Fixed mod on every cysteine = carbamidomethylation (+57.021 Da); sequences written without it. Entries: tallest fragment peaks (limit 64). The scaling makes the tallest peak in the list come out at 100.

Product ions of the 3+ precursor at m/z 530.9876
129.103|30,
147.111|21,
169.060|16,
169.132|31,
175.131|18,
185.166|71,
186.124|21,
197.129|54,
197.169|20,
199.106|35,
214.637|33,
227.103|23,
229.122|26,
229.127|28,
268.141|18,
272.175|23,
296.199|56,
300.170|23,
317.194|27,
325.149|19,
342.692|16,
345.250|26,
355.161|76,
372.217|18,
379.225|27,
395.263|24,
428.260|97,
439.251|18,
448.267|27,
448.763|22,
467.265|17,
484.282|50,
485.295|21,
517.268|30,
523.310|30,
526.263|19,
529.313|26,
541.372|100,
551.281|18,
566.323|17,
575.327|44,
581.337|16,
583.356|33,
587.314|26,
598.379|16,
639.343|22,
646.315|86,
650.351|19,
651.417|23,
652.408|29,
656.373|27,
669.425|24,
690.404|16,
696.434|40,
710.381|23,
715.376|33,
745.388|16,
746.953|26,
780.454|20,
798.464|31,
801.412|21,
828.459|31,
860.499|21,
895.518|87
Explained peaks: 147.111: y1 +K | 345.250: y3 +VV | 541.372: y5 +PV | 669.425: y6 +Q | 798.464: y7 +E | 895.518: y8 +P | 448.267: y8(2+) | 583.356: b6 | 696.434: b7 +L | 129.103: y1-18 | 652.408: y6-17 | 780.454: y7-18 | 439.251: y8-18(2+) | 566.323: b6-17 | 185.166: a2 | 355.161: int PEQ | 395.263: int PVVV | 551.281: int PEQPV | 650.351: int PEQPVV
Sequences that fit:
- VLGKGQLPEQPVVVK | 99%
Elemental formula: C73H127N19O20; Monoisotopic mass: 1589.9505 Da; Intensity explained: 35%; Cleavages seen: 7 of 14; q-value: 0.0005; Protein match: Large ribosomal subunit protein uL15/eL18 domain-containing protein (CHLRE_02g115200v5, A8I2T0); Protein positions: 110-124; Precursor neutral mass: 1589.941 Da; Residues whose order the peaks leave open: V1-Q6, P11-V12

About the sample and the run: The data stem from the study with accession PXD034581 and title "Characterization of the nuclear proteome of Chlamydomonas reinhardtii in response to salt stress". The sample comes from Chlamydomonas reinhardtii. Recorded for this sample: strain: CC-503 cw92 mt+; material: cells; extract: nuclear proteins; medium: TAP medium; time: 24 h. Proteins were digested with trypsin. Run on maXis.